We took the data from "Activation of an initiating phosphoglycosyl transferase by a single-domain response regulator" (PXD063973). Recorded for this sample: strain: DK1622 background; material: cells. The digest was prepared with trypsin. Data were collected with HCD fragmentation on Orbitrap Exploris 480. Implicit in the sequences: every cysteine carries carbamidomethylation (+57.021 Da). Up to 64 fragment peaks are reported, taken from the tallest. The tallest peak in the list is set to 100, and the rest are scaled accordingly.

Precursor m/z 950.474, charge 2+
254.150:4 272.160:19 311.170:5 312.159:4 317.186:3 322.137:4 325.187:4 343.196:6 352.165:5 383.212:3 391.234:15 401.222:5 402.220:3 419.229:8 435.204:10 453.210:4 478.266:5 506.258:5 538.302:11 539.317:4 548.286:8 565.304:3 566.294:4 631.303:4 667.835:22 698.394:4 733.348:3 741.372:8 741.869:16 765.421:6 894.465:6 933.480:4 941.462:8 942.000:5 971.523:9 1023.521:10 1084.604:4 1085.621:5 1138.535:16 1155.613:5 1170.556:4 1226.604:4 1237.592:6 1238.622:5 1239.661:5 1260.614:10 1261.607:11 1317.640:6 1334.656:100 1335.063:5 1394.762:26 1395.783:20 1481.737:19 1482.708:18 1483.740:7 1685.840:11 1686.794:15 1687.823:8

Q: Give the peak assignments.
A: y4 (565.304) | y6 (765.421) | y7 (894.465) | y8 (1023.521) | y9 (1138.535) | y10 (1237.592) | y11 (1334.656) | y11++ (667.835) | y12 (1481.737) | y12++ (741.372) | y14 (1685.840) | b3 (272.160) | b4 (419.229) | b5 (566.294) | b3-H2O (254.150) | b4-H2O (401.222) | b5-H2O (548.286) | b12-H2O (1317.640) | a4 (391.234) | a5 (538.302) | parent-H2O++ (941.462) | GFF internal (352.165)

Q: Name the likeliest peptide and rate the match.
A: TIGFFPVDEESLNYLR [0.99]